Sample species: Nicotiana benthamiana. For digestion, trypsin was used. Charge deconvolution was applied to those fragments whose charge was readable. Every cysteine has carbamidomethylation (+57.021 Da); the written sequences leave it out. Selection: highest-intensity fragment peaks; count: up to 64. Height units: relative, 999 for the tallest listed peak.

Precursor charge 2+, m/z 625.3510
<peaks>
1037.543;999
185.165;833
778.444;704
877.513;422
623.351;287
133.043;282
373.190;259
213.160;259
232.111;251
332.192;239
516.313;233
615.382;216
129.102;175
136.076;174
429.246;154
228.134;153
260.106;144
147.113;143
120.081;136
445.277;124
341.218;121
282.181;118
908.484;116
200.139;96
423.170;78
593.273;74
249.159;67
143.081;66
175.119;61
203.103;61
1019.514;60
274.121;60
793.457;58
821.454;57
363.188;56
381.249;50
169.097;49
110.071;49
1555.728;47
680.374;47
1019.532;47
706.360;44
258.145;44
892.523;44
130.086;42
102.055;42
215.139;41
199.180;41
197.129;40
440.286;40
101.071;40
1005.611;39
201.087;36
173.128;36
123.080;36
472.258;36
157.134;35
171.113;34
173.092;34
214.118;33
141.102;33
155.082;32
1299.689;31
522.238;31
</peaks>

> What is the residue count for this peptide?
11 residues in total.

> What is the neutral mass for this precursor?
1248.687 Da. Working: subtract the proton mass 1.00728 from the m/z, then multiply by 2.

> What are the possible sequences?
1) VICVYVAIGQK - 99%

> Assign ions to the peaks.
- immonium Q, 101.071
- y(1)-H2O, 129.102
- y(1)-NH3, 130.086
- immonium C(cam), 133.043
- immonium Y, 136.076
- y(1), 147.113
- internal-VA, 171.113
- a(2), 185.165
- b(2), 213.160
- internal-CV-CO, 232.111
- y(2)-NH3, 258.145
- internal-CV, 260.106
- internal-IC, 274.121
- y(3), 332.192
- internal-VAIG, 341.218
- b(3), 373.190
- internal-CVY, 423.170
- y(4), 445.277
- b(4), 472.258
- y(5), 516.313
- internal-CVYV, 522.238
- y(6), 615.382
- y(7), 778.444
- y(8), 877.513
- y(9), 1037.543

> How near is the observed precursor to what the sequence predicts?
The theoretical value, m/z 625.3523, yields a relative error of -2.1 ppm.

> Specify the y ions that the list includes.
y1, y3, y4, y5, y6, y7, y8 and y9.